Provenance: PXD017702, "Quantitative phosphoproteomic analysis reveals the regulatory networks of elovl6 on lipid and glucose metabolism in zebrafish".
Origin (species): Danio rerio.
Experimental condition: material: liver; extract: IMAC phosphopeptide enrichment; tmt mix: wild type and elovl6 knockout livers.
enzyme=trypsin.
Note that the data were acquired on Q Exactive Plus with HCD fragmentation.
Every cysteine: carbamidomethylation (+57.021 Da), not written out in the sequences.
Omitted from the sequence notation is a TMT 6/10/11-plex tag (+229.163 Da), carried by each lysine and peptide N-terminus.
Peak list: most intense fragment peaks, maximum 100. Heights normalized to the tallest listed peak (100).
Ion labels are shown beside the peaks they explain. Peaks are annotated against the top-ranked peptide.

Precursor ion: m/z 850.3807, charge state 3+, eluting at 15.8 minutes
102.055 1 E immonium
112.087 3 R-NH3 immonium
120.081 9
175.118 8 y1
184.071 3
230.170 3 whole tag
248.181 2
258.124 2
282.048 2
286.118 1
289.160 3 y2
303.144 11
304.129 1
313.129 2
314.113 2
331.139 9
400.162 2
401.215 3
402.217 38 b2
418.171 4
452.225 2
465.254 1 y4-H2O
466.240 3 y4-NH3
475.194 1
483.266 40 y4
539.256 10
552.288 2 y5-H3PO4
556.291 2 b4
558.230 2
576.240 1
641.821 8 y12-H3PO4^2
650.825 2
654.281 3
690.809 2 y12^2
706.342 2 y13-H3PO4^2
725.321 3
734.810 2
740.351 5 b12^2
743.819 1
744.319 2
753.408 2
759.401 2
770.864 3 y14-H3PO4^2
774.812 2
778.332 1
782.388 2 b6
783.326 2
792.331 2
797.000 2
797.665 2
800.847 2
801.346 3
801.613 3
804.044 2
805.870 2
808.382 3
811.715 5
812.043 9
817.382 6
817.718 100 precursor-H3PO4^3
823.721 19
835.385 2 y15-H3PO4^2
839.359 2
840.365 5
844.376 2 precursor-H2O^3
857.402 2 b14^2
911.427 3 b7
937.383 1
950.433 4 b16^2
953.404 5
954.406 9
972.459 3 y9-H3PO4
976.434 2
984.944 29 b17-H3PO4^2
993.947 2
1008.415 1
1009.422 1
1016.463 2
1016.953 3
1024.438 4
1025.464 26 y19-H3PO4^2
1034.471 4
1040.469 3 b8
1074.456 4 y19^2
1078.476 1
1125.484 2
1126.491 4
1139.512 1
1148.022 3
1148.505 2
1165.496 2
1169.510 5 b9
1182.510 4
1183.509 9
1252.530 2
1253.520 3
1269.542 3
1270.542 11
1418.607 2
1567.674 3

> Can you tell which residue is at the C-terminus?
R (arginine).

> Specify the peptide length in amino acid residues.
The peptide is 21 residues long.

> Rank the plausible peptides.
  GDPGPEEEEPGRPHGES(ph)PPNR | 99%